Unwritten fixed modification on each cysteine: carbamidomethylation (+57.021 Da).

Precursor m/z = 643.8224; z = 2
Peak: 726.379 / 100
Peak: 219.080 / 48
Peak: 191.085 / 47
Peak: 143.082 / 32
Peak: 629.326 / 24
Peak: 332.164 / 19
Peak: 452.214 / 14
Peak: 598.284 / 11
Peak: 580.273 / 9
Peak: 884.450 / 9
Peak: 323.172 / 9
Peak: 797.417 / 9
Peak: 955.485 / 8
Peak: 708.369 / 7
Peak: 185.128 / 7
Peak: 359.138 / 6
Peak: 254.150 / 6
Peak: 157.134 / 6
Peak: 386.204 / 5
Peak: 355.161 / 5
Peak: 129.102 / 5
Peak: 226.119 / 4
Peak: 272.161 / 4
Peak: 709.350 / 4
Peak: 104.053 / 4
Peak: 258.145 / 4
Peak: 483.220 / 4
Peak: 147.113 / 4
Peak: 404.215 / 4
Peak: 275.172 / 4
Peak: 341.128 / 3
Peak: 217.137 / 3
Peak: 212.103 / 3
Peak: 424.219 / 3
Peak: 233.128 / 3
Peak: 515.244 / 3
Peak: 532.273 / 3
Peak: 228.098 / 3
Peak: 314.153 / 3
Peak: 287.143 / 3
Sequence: SMLASAPPQEQK (very high)
Formula: C54H91N15O19S | Share of listed intensity explained: 84% | Protein match: Polyadenylate-binding protein 1 (PABPC1, P11940) | Location: 548-559 | Measured neutral mass: 1285.630 Da | Residues whose order the peaks leave open: S1-M2
Annotated peaks:
y6: 726.379
b2: 219.080
a2: 191.085
y5: 629.326
b3: 332.164
internal PPQE: 452.214
internal PPQEQ: 580.273
y8: 884.450
internal PPQ: 323.172
y7: 797.417
y9: 955.485
y6-H2O: 708.369
internal LA: 185.128
internal LAS-H2O: 254.150
internal LA-CO: 157.134
y3-H2O: 386.204
internal PQE: 355.161
y1-H2O: 129.102
internal PQ: 226.119
internal LAS: 272.161
y6-NH3: 709.350
Imm-M: 104.053
y2-NH3: 258.145
internal PQEQ: 483.220
y1: 147.113
y3: 404.215
y2: 275.172
y4-NH3: 515.244
y4: 532.273
b3-H2O: 314.153

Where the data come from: Organism: Homo sapiens. Conditions of this sample: clinical group: histologically normal; time: adult; material: monocytes; extract: basic reversed-phase peptide fractionation; method: basic reversed-phase fractionation, LTQ Orbitrap Velos; fraction: 20. Fragmented by HCD.